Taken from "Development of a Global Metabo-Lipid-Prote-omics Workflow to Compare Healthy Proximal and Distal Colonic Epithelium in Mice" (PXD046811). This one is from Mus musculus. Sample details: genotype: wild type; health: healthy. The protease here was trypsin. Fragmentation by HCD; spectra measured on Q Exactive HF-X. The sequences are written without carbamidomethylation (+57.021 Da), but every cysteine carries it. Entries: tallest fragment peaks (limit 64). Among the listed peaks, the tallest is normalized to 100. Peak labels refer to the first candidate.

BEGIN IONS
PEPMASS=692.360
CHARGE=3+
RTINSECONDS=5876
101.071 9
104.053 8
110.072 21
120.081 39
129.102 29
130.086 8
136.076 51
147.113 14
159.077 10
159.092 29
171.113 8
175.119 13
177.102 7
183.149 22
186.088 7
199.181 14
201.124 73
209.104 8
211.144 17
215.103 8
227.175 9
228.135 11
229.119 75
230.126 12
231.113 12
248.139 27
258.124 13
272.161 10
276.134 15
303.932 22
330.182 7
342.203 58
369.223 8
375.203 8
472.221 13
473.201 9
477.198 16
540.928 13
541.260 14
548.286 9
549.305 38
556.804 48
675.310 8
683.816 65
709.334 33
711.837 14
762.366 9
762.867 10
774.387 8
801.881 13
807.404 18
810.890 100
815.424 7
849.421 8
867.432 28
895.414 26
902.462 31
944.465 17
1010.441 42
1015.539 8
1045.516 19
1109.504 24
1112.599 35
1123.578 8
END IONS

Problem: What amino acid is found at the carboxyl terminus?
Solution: It is arginine (R).

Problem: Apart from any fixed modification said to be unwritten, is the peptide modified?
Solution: No modification to report.

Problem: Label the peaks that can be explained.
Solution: 175.119 is y1+ | 807.404 is y7+ | 944.465 is y8+ | 1045.516 is y9+ | 711.837 is y12++ | 762.366 is y13++ | 810.890 is y14++ | 867.432 is y15++ | 229.119 is b2+ | 342.203 is b3+ | 801.881 is y14-H2O++ | 201.124 is a2+ | 477.198 is internal-PTYD | 104.053 is immonium M | 110.072 is immonium H | 136.076 is immonium Y | 762.867 is y13++ isotope

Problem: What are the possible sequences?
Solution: DIILPTYDVTHSTLEAMR
How sure: 0.90

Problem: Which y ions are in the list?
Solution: y1, y7, y8, y9, y12, y13, y14 and y15.

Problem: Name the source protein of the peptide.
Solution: Protein O-glucosyltransferase 3 (Poglut3, G5E897), residues 266 to 283.

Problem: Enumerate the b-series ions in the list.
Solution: b2 and b3.

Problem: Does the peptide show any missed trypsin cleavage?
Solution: Missed cleavages: none.